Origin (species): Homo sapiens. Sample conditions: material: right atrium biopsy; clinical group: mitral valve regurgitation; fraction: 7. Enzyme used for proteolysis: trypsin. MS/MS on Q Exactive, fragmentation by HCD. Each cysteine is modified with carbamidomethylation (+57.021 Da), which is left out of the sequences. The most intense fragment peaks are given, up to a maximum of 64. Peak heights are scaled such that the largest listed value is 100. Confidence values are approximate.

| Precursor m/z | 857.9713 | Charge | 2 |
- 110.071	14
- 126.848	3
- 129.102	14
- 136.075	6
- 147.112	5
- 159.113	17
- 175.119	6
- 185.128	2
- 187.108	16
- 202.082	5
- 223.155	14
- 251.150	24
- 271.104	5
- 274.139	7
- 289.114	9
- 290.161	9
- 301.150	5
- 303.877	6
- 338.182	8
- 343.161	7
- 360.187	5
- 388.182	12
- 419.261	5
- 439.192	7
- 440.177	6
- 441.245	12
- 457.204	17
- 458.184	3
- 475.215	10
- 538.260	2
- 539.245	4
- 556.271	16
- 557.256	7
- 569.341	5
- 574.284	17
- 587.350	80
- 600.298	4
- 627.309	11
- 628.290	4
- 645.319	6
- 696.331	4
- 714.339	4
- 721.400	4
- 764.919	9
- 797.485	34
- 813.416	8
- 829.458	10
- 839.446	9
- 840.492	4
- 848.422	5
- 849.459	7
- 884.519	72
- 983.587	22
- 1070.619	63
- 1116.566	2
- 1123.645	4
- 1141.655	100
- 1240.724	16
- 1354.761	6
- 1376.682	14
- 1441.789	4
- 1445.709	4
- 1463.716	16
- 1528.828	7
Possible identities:
  SVSSNVASVSPIPAGSKK | confident, 99%
Modified residues: none; Calculated monoisotopic mass: 1713.9261 Da; Matched intensity: 78%
Peak assignments:
- 129.102: y1-H2O
- 147.112: y1
- 159.113: a2
- 187.108: b2
- 202.082: int(SN)
- 271.104: int(SSN-H2O)
- 274.139: b3
- 289.114: int(SSN)
- 301.150: int(SNV)
- 343.161: b4-H2O
- 388.182: int(VSSN)
- 419.261: y4
- 441.245: int(PAGSK)
- 457.204: b5-H2O
- 458.184: b5-NH3
- 475.215: b5
- 556.271: b6-H2O
- 557.256: b6-NH3
- 569.341: y6-H2O
- 574.284: b6
- 587.350: y6
- 627.309: b7-H2O
- 628.290: b7-NH3
- 645.319: b7
- 714.339: b8-H2O
- 721.400: y15 2+
- 764.919: y16 2+
- 797.485: y8
- 813.416: b9-H2O
- 849.459: parent-NH3 2+
- 884.519: y9
- 983.587: y10
- 1070.619: y11
- 1123.645: y12-H2O
- 1141.655: y12
- 1240.724: y13
- 1354.761: y14
- 1441.789: y15
- 1528.828: y16